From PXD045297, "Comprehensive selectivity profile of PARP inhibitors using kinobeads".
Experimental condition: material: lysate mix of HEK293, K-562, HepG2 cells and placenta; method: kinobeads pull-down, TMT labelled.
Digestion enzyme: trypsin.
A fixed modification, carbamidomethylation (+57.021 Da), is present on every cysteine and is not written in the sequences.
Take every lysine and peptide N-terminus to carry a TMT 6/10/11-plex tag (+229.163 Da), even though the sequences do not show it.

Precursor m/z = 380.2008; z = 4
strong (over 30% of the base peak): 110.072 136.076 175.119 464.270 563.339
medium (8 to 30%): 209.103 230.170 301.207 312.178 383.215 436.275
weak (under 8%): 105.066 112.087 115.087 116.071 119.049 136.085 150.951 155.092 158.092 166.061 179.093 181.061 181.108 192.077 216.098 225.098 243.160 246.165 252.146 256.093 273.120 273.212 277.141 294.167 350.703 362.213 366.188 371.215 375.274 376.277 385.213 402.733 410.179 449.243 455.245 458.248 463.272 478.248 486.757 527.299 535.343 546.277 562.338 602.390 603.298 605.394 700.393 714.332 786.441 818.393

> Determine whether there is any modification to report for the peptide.
No, there is none to report.

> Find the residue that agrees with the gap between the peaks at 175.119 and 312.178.
The spacing of 137.059 matches histidine (H), whose residue mass is 137.059.

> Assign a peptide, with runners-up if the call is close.
AYVHSQGYAHR
Probability: 0.99

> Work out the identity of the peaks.
110.07 (immonium H), 136.08 (immonium Y), 464.27 (b2), 175.12 (y1), 563.34 (b3), 301.21 (b1), 383.22 (y3), 312.18 (y2), 230.17 (whole tag), 436.28 (a2), 209.10 (int AH), 535.34 (a3), 273.21 (a1), 350.70 (b4^2), 603.30 (y5), 158.09 (y1-17), 486.76 (b7^2), 225.10 (int HS), 818.39 (y7), 112.09 (immonium R-17), 216.10 (int SQ), 700.39 (b4), 294.17 (y2-18), 546.28 (y4), 385.21 (b5-18^2), 449.24 (b6-18^2), 181.11 (int AH-28), 714.33 (y6-17), 410.18 (int HSQG), 478.25 (b7-17^2), 273.12 (int SQG), 458.25 (b6^2)

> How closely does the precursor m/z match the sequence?
The expected m/z is 380.2007, making the error +0.2 ppm.

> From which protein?
Maternal embryonic leucine zipper kinase (MELK, Q14680), residues 121 to 131.